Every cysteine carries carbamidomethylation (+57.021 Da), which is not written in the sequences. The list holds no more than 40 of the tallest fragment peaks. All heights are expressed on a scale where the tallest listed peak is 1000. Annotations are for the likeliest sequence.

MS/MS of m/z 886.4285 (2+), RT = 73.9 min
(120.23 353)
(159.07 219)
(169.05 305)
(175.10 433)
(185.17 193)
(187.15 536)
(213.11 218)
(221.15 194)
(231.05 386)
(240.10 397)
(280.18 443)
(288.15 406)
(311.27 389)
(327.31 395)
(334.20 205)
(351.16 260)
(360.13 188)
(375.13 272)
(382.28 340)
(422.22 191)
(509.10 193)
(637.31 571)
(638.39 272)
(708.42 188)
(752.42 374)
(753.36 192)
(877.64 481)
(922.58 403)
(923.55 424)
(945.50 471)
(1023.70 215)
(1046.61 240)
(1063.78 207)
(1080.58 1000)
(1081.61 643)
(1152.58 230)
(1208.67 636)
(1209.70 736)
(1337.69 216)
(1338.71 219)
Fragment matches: 175.10 [y1] | 288.15 [y2] | 375.13 [y3] | 637.31 [y5] | 752.42 [y6] | 922.58 [y8] | 1023.70 [y9] | 1080.58 [y10] | 1208.67 [y12] | 1337.69 [y13] | 187.15 [b2] | 334.20 [b3] | 169.05 [b2-H2O] | 159.07 [a2] | 877.64 [precursor-H2O(2+)] | 120.23 [imm F] | 638.39 [y5+i] | 753.36 [y6+i] | 1081.61 [y10+i] | 1338.71 [y13+i]
Likeliest peptide: GEFTEGAGTGIDVYSIR (0.99)
PTMs: none
Formula: C77H118N20O28
Monoisotopic mass: 1770.8424 Da
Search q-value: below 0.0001
Protein: methylmalonate-semialdehyde dehydrogenase (CoA acylating) (mmsA, I7F8Q0)
Order taken from the database: G1-E2, G6-A7, G10-I11, V13-Y14

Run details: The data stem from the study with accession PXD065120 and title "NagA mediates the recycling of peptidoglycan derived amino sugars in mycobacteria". Organism: Mycolicibacterium smegmatis. Cells grown in 7H9 to OD600 0.8, lysed by lysozyme, bead-beating and sonication; proteins run briefly on SDS-PAGE, in-gel trypsin digestion; nanoLC on Orbitrap Fusion, HCD, label-free. Recorded for this sample: material: whole cells; medium: Middlebrook 7H9; time: mid-exponential phase (OD600 0.8); genotype: wild type. Digestion was done with trypsin. Instrument of acquisition: Orbitrap Fusion. Fragment tolerance: 0.5 m/z.